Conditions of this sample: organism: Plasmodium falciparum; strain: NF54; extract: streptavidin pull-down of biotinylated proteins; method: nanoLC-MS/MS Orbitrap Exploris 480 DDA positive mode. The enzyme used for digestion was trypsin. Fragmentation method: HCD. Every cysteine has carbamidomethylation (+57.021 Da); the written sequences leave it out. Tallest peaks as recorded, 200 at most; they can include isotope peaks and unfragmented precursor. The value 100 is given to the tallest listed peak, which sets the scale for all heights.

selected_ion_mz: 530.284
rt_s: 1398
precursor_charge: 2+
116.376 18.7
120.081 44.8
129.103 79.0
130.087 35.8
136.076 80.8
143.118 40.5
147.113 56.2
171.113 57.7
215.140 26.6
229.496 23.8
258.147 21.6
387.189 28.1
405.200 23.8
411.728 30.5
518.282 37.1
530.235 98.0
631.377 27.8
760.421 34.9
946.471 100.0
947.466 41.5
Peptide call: LGEEIIEEK
ID confidence: 0.99
PTMs: none
Elemental formula: C46H78N10O18
Theoretical neutral mass: 1058.5496 Da
Cleavages seen: 7 of 8
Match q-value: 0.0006
Neutral mass: 1058.553 Da
Fragment ions: 129.103 -> y1-H2O, 130.087 -> y1-NH3, 143.118 -> a2, 147.113 -> y1, 171.113 -> b2, 258.147 -> y2-H2O, 387.189 -> y3-H2O, 405.200 -> y3, 518.282 -> y4, 631.377 -> y5, 760.421 -> y6, 946.471 -> y8, 947.466 -> y8 iso1